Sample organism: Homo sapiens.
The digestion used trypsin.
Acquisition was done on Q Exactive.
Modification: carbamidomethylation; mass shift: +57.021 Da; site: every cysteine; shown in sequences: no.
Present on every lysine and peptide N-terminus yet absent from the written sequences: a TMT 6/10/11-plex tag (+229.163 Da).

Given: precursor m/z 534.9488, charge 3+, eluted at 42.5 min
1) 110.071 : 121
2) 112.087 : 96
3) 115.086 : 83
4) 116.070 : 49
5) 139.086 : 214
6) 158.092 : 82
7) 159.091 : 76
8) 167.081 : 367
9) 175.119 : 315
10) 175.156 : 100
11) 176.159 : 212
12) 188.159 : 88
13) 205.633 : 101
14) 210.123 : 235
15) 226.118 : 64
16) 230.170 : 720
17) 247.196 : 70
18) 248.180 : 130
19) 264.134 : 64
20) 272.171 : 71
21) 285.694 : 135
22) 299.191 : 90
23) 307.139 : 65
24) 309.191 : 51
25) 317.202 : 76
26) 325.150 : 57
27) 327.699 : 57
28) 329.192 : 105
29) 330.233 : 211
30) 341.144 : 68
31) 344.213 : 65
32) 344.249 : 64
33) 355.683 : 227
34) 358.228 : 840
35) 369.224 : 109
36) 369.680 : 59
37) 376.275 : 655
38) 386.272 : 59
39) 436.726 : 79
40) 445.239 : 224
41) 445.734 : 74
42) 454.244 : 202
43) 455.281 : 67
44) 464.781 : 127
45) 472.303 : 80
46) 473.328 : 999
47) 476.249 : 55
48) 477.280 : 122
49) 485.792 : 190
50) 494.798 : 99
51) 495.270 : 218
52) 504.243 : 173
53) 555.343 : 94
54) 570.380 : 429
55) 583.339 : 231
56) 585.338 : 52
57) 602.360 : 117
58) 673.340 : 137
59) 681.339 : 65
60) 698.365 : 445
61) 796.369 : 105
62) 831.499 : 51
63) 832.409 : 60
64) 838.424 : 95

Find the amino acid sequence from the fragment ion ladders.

The uncharged mass of the precursor at m/z 534.9488 (3+) is 1601.825 Da.

y series, C-terminal residue first, counted from water plus a proton (19.018):
y1 376.275: +357.257 = K(+229.16)
y2 473.328: +97.053 = P
y3 570.380: +97.052 = P
From the last y ion to the intact peptide (MH+): 1032.45 = a gap (residues unknown)

From a start of one proton (1.007), the b ions read from the N-terminal end:
b1 358.228: +357.221 = Q with the terminal +229.16
b2 455.281: +97.053 = P
b3 583.339: +128.058 = Q
b4 698.365: +115.026 = D

Joining the ladders at b 698.365 and y 570.380: 335.09 = a gap (residues unknown)

Combined: QPQD{335.09}PPK. These steps give only the mass of each gap.

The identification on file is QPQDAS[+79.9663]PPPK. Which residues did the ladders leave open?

- AS[+79.9663]P: calculated 335.088, observed 335.09
Peptide mass: 1601.822 Da (calculated).

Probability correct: 99%
Peaks accounted for: y2 (473.328); b1 (358.228); intact tag (230.170); y1 (376.275); b4 (698.365); y3 (570.380); b3 (583.339); a1 (330.233); y3^2 (285.694); b6-H3PO4 (838.424); a3 (555.343); int(PQD) (341.144); b2 (455.281); b4-NH3 (681.339)